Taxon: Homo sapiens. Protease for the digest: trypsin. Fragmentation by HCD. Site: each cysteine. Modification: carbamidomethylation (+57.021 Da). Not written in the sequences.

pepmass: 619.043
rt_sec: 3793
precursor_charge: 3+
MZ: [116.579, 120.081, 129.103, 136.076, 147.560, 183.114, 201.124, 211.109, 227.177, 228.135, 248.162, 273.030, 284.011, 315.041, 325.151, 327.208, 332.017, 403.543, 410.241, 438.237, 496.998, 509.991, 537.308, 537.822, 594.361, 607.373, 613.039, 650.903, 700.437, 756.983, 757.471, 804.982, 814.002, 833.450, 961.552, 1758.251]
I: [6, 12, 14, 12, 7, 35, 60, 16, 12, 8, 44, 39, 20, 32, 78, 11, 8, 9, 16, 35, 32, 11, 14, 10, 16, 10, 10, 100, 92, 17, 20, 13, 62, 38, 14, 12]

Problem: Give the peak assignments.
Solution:
248.162 → y(2)
833.450 → y(7)
961.552 → y(8)
537.822 → y(9) 2+
594.361 → y(10) 2+
650.903 → y(11) 2+
700.437 → y(12) 2+
756.983 → y(13) 2+
814.002 → y(14) 2+
129.103 → y(1)-H2O
211.109 → b(2)-H2O
325.151 → b(3)-H2O
438.237 → b(4)-H2O
537.308 → b(5)-H2O
201.124 → a(2)
613.039 → precursor-H2O 3+
227.177 → int. LL
228.135 → int. NL

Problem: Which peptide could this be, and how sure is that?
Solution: {"EVNLVLLLKNLSRDTK": 0.99}